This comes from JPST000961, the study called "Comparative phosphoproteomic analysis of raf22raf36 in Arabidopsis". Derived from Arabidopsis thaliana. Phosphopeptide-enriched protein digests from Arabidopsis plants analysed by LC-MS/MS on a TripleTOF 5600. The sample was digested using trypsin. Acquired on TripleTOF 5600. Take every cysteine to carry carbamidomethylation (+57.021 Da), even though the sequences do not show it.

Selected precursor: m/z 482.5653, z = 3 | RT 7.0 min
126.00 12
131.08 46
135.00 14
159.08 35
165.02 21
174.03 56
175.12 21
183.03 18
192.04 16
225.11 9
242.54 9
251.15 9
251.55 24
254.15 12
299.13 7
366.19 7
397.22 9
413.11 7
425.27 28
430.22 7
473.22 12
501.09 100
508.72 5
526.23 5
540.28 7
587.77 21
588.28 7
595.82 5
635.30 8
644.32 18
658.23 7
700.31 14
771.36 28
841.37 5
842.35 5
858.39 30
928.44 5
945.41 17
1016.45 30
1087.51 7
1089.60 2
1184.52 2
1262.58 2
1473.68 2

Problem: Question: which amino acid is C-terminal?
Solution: R (arginine).

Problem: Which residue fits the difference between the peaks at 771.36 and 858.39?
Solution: Observed difference: 87.03. Matching residue: serine (S). Residue mass: 87.03.

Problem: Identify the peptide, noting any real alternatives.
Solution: SALSAASSACDHIR
Chance of being right: 0.99

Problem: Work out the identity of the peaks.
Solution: 131.08 [a2], 159.08 [b2], 175.12 [y1], 254.15 [b3-H2O], 425.27 [y3], 473.22 [y8++], 508.72 [y9++], 540.28 [y4], 587.77 [y11++], 635.30 [y12-H2O++], 644.32 [y12++], 700.31 [y5], 771.36 [y6], 841.37 [y7-NH3], 858.39 [y7], 945.41 [y8], 1016.45 [y9], 1087.51 [y10]